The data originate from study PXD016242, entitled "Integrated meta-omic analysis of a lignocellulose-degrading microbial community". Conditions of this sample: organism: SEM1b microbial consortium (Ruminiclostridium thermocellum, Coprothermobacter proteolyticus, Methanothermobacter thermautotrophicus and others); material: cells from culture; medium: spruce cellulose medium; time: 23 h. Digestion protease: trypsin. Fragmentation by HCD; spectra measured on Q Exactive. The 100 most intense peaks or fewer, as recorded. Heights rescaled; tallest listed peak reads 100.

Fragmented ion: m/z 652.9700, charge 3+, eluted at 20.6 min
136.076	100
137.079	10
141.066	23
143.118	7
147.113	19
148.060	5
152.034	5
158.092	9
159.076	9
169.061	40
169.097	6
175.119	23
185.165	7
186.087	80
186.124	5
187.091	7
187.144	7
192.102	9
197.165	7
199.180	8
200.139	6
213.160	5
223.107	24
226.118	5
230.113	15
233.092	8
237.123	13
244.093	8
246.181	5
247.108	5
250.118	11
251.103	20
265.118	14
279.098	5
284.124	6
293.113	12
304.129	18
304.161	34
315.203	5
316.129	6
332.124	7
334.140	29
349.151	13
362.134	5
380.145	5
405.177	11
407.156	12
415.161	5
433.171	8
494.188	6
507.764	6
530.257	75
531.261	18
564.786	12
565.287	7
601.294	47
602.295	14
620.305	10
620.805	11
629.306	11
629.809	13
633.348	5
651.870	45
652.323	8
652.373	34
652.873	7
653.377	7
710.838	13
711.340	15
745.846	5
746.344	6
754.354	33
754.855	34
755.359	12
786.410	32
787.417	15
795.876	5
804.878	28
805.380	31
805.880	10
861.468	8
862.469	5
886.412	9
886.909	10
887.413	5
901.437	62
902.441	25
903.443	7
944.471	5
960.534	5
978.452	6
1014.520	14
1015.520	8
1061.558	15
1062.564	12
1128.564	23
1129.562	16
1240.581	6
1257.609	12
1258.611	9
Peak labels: 136.08 immonium Y, 137.08 immonium Y iso1, 158.09 a2, 169.06 b2-NH3, 169.10 int. AP, 175.12 y1, 186.09 b2, 187.09 b2 iso1, 223.11 int. SY-CO, 233.09 int. SY-H2O, 237.12 int. YT-CO, 244.09 int. EN, 247.11 int. YT-H2O, 251.10 int. SY, 265.12 int. YT, 293.11 int. YE, 304.16 y2, 332.12 b3-NH3, 349.15 b3, 362.13 int. SYE-H2O, 380.15 int. SYE, 407.16 int. YEN, 433.17 b4-NH3, 494.19 int. SYEN, 507.76 y8²⁺, 530.26 y4, 531.26 y4 iso1, 564.79 y9²⁺, 565.29 y9²⁺ iso1, 601.29 y5, 602.30 y5 iso1, 620.31 y10-H2O²⁺, 620.81 y10-H2O²⁺ iso1, 629.31 y10²⁺, 629.81 y10²⁺ iso1, 710.84 y11²⁺, 711.34 y11²⁺ iso1, 745.85 y12-NH3²⁺, 746.34 y12-NH3²⁺ iso1, 754.35 y12²⁺, 754.86 y12²⁺ iso1, 755.36 y12²⁺ iso2, 786.41 y6, 787.42 y6 iso1, 795.88 y13-H2O²⁺, 804.88 y13²⁺, 805.38 y13²⁺ iso1, 805.88 y13²⁺ iso2, 886.41 y14²⁺, 886.91 y14²⁺ iso1, 887.41 y14²⁺ iso2, 901.44 y7, 902.44 y7 iso1, 903.44 y7 iso2, 1014.52 y8, 1015.52 y8 iso1, 1128.56 y9, 1129.56 y9 iso1, 1240.58 y10-NH3, 1257.61 y10, 1258.61 y10 iso1
Possible identities: {"ANYTSYENIDK[+57.0215]APEER": "good"}
Mods: carbamidomethylation on K11; Molecular formula: C83H125N23O32; Calculated monoisotopic mass: 1955.8861 Da; Precursor mass error: +1.1 ppm; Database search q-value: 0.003; Source protein: Elongation factor Tu (tuf, A3DJ00); Taxon: Acetivibrio thermocellus; Order not shown by the fragments: A1-N2, P13-E14